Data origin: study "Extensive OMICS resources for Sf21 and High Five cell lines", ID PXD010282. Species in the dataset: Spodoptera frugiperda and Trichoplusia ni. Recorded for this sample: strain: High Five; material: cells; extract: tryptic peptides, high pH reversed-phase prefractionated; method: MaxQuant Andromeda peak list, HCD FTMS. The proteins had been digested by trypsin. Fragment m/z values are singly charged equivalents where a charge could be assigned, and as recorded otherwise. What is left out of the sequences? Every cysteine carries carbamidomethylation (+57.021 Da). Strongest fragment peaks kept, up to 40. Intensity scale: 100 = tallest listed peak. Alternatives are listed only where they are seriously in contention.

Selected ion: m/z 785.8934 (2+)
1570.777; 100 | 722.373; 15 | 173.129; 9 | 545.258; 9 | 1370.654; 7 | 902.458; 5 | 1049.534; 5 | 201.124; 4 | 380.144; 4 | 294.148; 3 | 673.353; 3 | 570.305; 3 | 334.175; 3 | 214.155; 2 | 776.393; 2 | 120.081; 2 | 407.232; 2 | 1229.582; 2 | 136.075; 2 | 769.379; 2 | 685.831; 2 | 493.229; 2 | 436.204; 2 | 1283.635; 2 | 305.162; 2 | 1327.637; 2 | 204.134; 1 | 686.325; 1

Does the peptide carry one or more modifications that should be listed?
Negative.

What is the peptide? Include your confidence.
SISSFFTQKPDEGK
ID confidence: 99%

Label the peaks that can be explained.
y2 = 204.134, y5 = 545.258, y6 = 673.353, y8 = 902.458, y9 = 1049.534, y11 = 1283.635, y12 = 1370.654, y12^2 = 685.831, b2 = 201.124, a2 = 173.129, precursor = 1570.777, imm F = 120.081